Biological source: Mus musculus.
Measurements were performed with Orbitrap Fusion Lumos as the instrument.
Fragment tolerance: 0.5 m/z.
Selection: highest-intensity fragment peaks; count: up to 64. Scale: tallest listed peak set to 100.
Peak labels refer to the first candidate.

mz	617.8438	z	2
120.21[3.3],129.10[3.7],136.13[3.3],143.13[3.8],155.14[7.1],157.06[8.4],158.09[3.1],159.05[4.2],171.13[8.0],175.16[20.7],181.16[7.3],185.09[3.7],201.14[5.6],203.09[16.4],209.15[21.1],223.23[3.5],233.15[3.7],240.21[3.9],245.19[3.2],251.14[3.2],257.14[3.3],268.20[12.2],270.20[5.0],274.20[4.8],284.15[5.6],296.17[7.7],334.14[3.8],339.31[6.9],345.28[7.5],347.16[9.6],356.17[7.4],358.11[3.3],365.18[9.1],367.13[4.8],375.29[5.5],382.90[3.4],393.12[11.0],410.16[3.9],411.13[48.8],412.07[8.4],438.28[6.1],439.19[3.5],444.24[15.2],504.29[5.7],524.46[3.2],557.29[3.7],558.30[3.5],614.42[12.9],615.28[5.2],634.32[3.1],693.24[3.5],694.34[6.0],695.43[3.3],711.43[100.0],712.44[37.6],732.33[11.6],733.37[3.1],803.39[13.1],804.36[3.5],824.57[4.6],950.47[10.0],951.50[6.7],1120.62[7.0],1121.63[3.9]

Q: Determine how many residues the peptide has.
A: Number of residues: 12.

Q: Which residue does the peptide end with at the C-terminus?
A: R, that is, arginine.

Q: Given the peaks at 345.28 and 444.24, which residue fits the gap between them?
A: The separation is 98.96, consistent with valine (V) at residue mass 99.07.

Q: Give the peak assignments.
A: 175.16 (y1); 274.20 (y2); 345.28 (y3); 444.24 (y4); 557.29 (y5); 614.42 (y6); 711.43 (y7); 824.57 (y8); 209.15 (b2); 296.17 (b3); 411.13 (b4); 157.06 (y1-H2O); 257.14 (y2-NH3); 393.12 (b4-H2O); 181.16 (a2); 268.20 (a3); 412.07 (b4 iso1); 615.28 (y6 iso1); 712.44 (y7 iso1)

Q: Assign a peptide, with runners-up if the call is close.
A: [Ammonia-loss]-QPSDLPGIVAVR
Match probability: 0.99

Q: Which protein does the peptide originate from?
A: Calpain-5 (Capn5, O08688), residues 619 to 630.

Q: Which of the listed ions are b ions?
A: b2, b3 and b4.